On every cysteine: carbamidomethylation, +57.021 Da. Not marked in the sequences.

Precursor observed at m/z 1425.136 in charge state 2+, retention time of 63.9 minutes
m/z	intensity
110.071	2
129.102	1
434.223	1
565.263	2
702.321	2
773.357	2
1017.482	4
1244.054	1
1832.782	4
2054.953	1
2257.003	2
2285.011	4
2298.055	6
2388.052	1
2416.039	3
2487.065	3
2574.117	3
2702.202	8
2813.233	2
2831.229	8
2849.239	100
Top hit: SWYDNEFGYSNRVVDLMAHMASKE
P(correct): 90%
PTMs: none
Formula: C125H181N33O40S2
Monoisotopic mass: 2848.2585 Da
Intensity explained: 93%
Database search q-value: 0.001
From protein: Glyceraldehyde-3-phosphate dehydrogenase (GAPDH, P04406)
Position in protein: 312-335
Order not fixed by the main ion series: S1-D4, N5-E6, F7-D15, L16-M17
Explained peaks: 434.223 (y4), 565.263 (y5), 702.321 (y6), 773.357 (y7), 1017.482 (y9), 2054.953 (y18), 2298.055 (y20), 1832.782 (b15), 2285.011 (b19), 2416.039 (b20), 2487.065 (b21), 2574.117 (b22), 2702.202 (b23), 2257.003 (a19), 2388.052 (a20), 2849.239 (p), 110.071 (imm(H))

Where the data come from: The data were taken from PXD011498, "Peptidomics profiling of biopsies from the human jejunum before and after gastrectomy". Sample from Homo sapiens. Biopsies were homogenised in 6 M guanidine HCl, proteins were precipitated with 80% acetonitrile, and peptides were cleaned by HLB micro-elution SPE, then reduced and alkylated. Nano/normal-flow LC-MS/MS ran on a Q Exactive Plus with data-dependent acquisition; peptides were identified in Peaks. Conditions of this sample: material: jejunum biopsy tissue; extract: peptides, guanidine HCl homogenate, acetonitrile precipitation, HLB solid phase extraction, reduced and alkylated. The peptides went into the measurement without being digested by a protease.